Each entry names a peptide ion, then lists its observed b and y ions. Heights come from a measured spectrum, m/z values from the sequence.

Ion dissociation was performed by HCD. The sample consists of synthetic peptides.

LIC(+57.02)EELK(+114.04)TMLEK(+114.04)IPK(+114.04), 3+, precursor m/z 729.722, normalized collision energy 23
227.175 19 b(2)
261.156 6 y(1)
358.208 100 y(2)
387.206 7 b(3)
471.293 10 y(3)
478.282 3 y(6)^2
500.760 1 b(7)^2
516.249 2 b(4)
543.802 2 y(7)^2
551.284 2 b(8)^2
594.326 4 y(8)^2
616.804 3 b(9)^2
645.291 5 b(5)
673.346 9 b(10)^2
713.430 7 y(4)
715.395 8 y(9)^2
737.868 3 b(11)^2
758.375 8 b(6)
771.937 4 y(10)^2
836.459 5 y(11)^2
842.473 10 y(5)
858.937 14 b(12)^2
900.980 12 y(12)^2
915.479 57 b(13)^2
955.557 10 y(6)
964.005 3 b(14)^2
980.995 65 y(13)^2
1000.513 6 b(7)
1037.537 4 y(14)^2
1101.561 3 b(8)
1232.601 3 b(9)
1345.685 3 b(10)
1474.728 2 b(11)

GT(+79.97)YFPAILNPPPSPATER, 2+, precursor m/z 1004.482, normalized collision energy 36
175.119 2 y(1)
476.246 5 y(4)
573.299 6 y(5)
757.384 6 y(7)
854.437 21 y(8)
951.489 100 y(9)
1065.532 25 y(10)
1178.616 23 y(11)
1291.700 6 y(12)
1362.738 2 y(13)
1459.790 10 y(14)

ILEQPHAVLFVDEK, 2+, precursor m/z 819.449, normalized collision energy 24
147.113 7 y(1)
227.175 21 b(2)
276.155 29 y(2)
356.218 13 b(3)
391.182 15 y(3)
484.277 17 b(4)
490.251 9 y(4)
529.287 8 y(9)^2
574.827 1 b(10)^2
577.814 25 y(10)^2
581.329 2 b(5)
637.319 10 y(5)
641.843 12 y(11)^2
706.364 43 y(12)^2
718.388 5 b(6)
750.403 12 y(6)
762.906 25 y(13)^2
789.425 8 b(7)
849.472 9 y(7)
888.494 14 b(8)
920.509 11 y(8)
1001.578 11 b(9)
1057.568 8 y(9)
1148.646 11 b(10)
1154.620 100 y(10)
1247.715 12 b(11)
1282.679 6 y(11)
1362.742 27 b(12)
1411.722 9 y(12)
1491.784 6 b(13)

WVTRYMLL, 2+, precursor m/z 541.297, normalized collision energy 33
132.102 15 y(1)
245.186 13 y(2)
286.155 5 b(2)
353.687 3 b(5)^2
543.304 8 b(4)
695.391 4 y(5)
706.367 14 b(5)
796.439 100 y(6)
837.408 49 b(6)
895.507 44 y(7)
950.492 37 b(7)

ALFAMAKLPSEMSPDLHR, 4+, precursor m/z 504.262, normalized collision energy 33
175.119 18 y(1)
185.128 37 b(2)
213.135 5 y(3)^2
312.178 14 y(2)
319.174 52 y(5)^2
332.197 12 b(3)
362.690 15 y(6)^2
390.185 3 y(10)^3
403.234 5 b(4)
425.262 45 y(3)
428.211 3 y(7)^2
536.248 2 y(9)^2
540.289 26 y(4)
584.774 20 y(10)^2
637.342 100 y(5)
641.316 7 y(11)^2
705.364 6 y(12)^2
724.374 45 y(6)
740.882 6 y(13)^2
806.403 4 y(14)^2
841.921 3 y(15)^2
846.491 3 b(8)
855.414 23 y(7)
984.457 7 y(8)
1071.489 9 y(9)
1168.542 42 y(10)
1281.626 5 y(11)

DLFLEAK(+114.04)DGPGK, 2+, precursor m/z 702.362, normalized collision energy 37
147.113 6 y(1)
204.134 9 y(2)
229.118 100 b(2)
301.187 26 y(3)
358.208 99 y(4)
376.187 48 b(3)
393.709 2 y(7)^2
473.235 61 y(5)
489.271 5 b(4)
514.772 3 y(9)^2
588.306 1 y(10)^2
618.313 2 b(5)
715.373 33 y(6)
786.410 68 y(7)
915.453 76 y(8)
1028.537 49 y(9)
1175.605 14 y(10)

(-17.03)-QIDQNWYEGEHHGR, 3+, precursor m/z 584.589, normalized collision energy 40
175.119 62 y(1)
225.123 35 b(2)
232.140 72 y(2)
253.633 38 y(4)^2
318.154 3 y(5)^2
340.150 26 b(3)
346.665 37 y(6)^2
369.199 100 y(3)
411.186 27 y(7)^2
492.718 29 y(8)^2
506.258 66 y(4)
582.252 4 b(5)
585.757 6 y(9)^2
635.301 9 y(5)
692.322 76 y(6)
768.331 4 b(6)
821.365 65 y(7)
984.428 51 y(8)
1170.508 5 y(9)

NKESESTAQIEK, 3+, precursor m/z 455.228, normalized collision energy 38
147.113 99 y(1)
230.114 3 b(4)^2
243.145 32 b(2)
259.153 6 y(4)^2
276.155 76 y(2)
294.635 4 b(5)^2
372.188 34 b(3)
389.239 86 y(3)
459.220 43 b(4)
517.298 39 y(4)
588.335 100 y(5)
609.286 6 b(11)^2
675.294 12 b(6)
689.383 38 y(6)
776.415 21 y(7)

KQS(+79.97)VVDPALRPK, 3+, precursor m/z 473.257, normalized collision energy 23
147.113 1 y(1)
244.166 2 y(2)
257.161 2 b(2)
311.652 2 b(5)^2
341.224 100 y(6)^2
369.165 2 b(6)^2
398.737 12 y(7)^2
400.267 3 y(3)
417.691 8 b(7)^2
448.272 2 y(8)^2
513.351 18 y(4)
523.228 2 b(4)
581.305 2 y(10)^2
584.388 9 y(5)
587.803 4 b(10)^2
622.296 6 b(5)
645.334 2 y(11)^2
681.441 19 y(6)
737.323 45 b(6)
796.468 3 y(7)
905.413 2 b(8)